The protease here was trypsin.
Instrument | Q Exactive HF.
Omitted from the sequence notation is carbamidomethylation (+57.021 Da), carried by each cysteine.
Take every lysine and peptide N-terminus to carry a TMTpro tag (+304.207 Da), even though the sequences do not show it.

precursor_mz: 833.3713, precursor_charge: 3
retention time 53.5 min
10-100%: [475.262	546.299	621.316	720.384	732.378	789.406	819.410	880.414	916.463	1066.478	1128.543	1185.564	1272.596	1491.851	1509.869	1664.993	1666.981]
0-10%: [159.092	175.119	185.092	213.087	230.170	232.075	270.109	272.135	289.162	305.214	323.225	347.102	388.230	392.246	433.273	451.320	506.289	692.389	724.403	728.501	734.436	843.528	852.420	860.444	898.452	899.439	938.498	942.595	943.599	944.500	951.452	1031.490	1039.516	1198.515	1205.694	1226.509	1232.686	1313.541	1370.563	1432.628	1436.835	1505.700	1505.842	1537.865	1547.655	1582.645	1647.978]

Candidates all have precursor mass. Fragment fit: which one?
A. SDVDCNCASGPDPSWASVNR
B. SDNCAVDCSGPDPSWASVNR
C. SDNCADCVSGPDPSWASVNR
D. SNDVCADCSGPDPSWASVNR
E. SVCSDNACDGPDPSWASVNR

Final answer: D, SNDVCADCSGPDPSWASVNR. Matched b and y ions: 17 for A, 22 for B, 18 for C, 25 for D and 16 for E.

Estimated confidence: 99%
Identified fragments: {"159.092": "immonium W", "175.119": "y1", "185.092": "int. PS", "213.087": "int. PD", "232.075": "int. CA", "270.109": "int. GPD", "272.135": "y2-NH3", "289.162": "y2", "305.214": "intact tag", "347.102": "int. CAD", "388.230": "y3", "392.246": "b1", "475.262": "y4", "506.289": "b2", "546.299": "y5", "621.316": "b3", "692.389": "a4", "720.384": "b4", "732.378": "y6", "819.410": "y7", "852.420": "a5", "880.414": "b5", "898.452": "y8-H2O", "899.439": "y8-NH3", "916.463": "y8", "951.452": "b6", "1031.490": "y9", "1066.478": "b7", "1128.543": "y10", "1185.564": "y11", "1198.515": "a8", "1226.509": "b8", "1272.596": "y12", "1313.541": "b9", "1370.563": "b10", "1432.628": "y13", "1547.655": "y14", "1582.645": "b12"}